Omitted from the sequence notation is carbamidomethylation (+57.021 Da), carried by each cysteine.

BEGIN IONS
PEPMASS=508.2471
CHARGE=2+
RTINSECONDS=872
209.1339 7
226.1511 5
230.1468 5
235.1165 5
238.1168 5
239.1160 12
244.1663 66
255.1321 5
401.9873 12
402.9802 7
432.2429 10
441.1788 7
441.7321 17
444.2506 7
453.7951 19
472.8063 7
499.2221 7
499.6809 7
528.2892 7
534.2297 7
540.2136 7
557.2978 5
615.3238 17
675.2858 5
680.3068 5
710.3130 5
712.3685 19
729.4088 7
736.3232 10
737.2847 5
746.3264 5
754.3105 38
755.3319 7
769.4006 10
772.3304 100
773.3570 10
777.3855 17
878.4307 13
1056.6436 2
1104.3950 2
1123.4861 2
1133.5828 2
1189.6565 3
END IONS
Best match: HTMSTVDPK - probable
Mods: none | Chemical formula: C42H70N12O15S | Cleavages seen: 3 of 8 | Neutral mass: 1014.480 Da
Ions assigned: 239.1160 (b2), 244.1663 (y2), 772.3304 (b7), 777.3855 (y7), 878.4307 (y8)

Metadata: Sample species: Oncorhynchus mykiss. Sample details: material: posterior intestinal mucosa; treatment: mock exposure (sterile tryptic soya broth); time: 3 days post exposure; extract: FASP tryptic digest. Digestion was done with trypsin. These spectra were measured on TripleTOF 5600.